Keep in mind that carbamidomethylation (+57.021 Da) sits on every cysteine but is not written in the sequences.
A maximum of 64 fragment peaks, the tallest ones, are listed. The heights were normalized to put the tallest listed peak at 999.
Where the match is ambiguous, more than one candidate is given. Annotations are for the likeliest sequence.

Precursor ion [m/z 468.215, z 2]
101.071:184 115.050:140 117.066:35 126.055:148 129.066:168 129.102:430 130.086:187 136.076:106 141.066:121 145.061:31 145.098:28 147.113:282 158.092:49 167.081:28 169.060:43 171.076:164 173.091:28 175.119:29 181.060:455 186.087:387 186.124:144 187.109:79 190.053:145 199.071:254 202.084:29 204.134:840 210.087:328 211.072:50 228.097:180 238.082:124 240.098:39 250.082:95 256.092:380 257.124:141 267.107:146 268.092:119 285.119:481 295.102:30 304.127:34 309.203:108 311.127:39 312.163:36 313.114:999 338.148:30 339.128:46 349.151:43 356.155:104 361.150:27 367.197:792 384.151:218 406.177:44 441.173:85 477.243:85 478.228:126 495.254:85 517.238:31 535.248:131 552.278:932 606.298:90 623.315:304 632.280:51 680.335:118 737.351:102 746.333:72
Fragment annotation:
* 147.113 = y1 +K
* 204.134 = y2 +G
* 367.197 = y3 +Y
* 495.254 = y4 +Q
* 552.278 = y5 +G
* 623.315 = y6 +A
* 312.163 = y6^2
* 680.335 = y7 +G
* 737.351 = y8 +G
* 199.071 = b2 +(pyro)-QS
* 256.092 = b3 +G
* 313.114 = b4 +G
* 384.151 = b5 +A
* 441.173 = b6 +G
* 129.102 = y1-18
* 130.086 = y1-17
* 186.124 = y2-18
* 187.109 = y2-17
* 477.243 = y4-18
* 478.228 = y4-17
* 535.248 = y5-17
* 181.060 = b2-18
* 238.082 = b3-18
* 295.102 = b4-18
* 171.076 = a2
* 228.097 = a3
* 285.119 = a4
* 356.155 = a5
* 115.050 = int. GG
* 117.066 = int. SG-28
* 129.066 = int. GA
* 145.061 = int. SG
* 158.092 = int. GQ-28
* 186.087 = int. GQ
* 202.084 = int. SGG
* 257.124 = int. AGQ
* 349.151 = int. GQY
* 101.071 = immonium Q
* 136.076 = immonium Y
Candidate: (pyro)-QSGGAGQYGK
Match confidence: 99%
Monoisotopic mass: 934.4145 Da | Share of listed intensity explained: 83% | Source protein: Elongation factor G, mitochondrial (GFM1, Q96RP9) | Location: 542-551 | Taxon: Homo sapiens | Order taken from the database: Q1-S2

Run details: Origin (species): Homo sapiens. Conditions of this sample: run type: fraction series; material: post-mortem brain tissue; clinical group: dementia; fraction: ERLIC fraction 09. Proteins were digested with trypsin. MS2 fragmentation method: HCD.